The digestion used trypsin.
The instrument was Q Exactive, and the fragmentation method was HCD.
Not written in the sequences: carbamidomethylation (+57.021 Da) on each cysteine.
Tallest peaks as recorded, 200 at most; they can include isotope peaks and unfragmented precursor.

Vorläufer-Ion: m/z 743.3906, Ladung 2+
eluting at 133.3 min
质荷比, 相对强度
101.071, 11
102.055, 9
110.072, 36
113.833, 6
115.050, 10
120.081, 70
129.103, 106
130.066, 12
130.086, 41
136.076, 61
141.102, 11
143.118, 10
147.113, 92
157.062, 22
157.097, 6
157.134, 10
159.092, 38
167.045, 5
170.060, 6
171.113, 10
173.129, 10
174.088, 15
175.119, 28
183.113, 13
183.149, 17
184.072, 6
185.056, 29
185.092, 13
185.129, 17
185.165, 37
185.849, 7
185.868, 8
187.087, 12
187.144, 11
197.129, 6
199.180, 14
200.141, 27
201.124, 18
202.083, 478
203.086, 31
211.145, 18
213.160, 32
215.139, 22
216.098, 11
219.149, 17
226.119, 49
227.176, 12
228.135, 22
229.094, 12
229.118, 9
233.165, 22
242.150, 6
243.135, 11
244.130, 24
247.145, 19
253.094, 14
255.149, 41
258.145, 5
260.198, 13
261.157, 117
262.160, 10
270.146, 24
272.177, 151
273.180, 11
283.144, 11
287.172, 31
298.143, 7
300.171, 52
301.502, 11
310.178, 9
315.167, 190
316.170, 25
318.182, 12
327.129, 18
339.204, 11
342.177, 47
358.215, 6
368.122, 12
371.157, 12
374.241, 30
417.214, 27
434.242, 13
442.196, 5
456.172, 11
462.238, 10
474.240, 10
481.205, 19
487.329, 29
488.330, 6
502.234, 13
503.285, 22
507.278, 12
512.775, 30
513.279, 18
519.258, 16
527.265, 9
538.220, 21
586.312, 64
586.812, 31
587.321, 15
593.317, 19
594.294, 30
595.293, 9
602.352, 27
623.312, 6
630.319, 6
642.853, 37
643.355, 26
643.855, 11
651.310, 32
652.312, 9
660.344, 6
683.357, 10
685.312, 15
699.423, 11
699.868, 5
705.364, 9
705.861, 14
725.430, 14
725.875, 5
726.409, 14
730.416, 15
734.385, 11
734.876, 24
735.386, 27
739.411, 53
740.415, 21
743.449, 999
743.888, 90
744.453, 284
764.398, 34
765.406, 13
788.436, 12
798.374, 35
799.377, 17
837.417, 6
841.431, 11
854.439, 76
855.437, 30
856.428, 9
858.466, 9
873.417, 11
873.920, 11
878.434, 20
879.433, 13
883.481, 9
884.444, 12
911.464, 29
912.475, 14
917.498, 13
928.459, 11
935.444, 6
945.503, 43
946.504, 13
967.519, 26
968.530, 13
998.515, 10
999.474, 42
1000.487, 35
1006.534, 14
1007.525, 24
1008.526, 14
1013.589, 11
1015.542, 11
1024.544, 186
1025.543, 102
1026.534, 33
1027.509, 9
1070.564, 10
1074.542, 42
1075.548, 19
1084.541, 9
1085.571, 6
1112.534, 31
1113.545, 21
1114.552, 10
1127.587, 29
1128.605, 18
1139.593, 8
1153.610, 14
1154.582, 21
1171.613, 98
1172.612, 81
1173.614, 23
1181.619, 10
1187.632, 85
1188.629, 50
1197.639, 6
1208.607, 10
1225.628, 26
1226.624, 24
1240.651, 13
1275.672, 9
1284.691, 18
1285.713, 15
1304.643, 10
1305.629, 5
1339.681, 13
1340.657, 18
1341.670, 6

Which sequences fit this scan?
SNLFGIDHDLLNK (prob. 99%)

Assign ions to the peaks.
b2 (202.083); b3 (315.167); y9 (1024.544); y2 (261.157); y1-H2O (129.103); y9 13C (1025.543); y10 (1171.613); y1 (147.113); y10 13C (1172.612); y7 (854.439); imm. F (120.081); y10++ (586.312); y6 (739.411); y1-NH3 (130.086); y11++ (642.853); imm. H (110.072); b2 13C (203.086); a3 (287.172); y10++ 13C (586.812); b10 (1112.534); y9++ (512.775); y7 13C (855.437); y3 (374.241); b2-NH3 (185.056); y4 (487.329); int. NL-CO (200.141); y5 (602.352); b11 (1225.628); y8 (967.519); y11++ 13C (643.355); b3 13C (316.170); y2-NH3 (244.130); b11 13C (1226.624); y9-NH3 (1007.525); precursor-NH3++ (734.876); y10 13C2 (1173.614); int. NL (228.135); b10 13C (1113.545); y6 13C (740.415); y10-NH3 (1154.582); int. IDHD (481.205); y9++ 13C (513.279); int. ID-CO (201.124); y11 (1284.691); b5 (519.258); a2 (174.088); y9-H2O (1006.534); int. DH (253.094); y9-NH3 13C (1008.526); int. LL-CO (199.180); y10-H2O (1153.610); b5-NH3 (502.234); a4 (434.242); y8 13C (968.530); int. DHD (368.122); int. LL (227.176); int. LFG (318.182); precursor-H2O++ (734.385); y11++ 13C2 (643.855); int. GI-CO (143.118); b11-NH3 (1208.607); b10 13C2 (1114.552); y2 13C (262.160); int. GI (171.113); b4 (462.238); int. ID (229.118); a10 (1084.541); b3-NH3 (298.143); y7-NH3 (837.417); y4 13C (488.330); b2-H2O (184.072); y12++ (699.868)

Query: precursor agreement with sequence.
Using the theoretical m/z of 743.3884, one obtains an error of +2.9 ppm.

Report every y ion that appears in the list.
y1, y2, y3, y4, y5, y6, y7, y8, y9, y10, y11 and y12.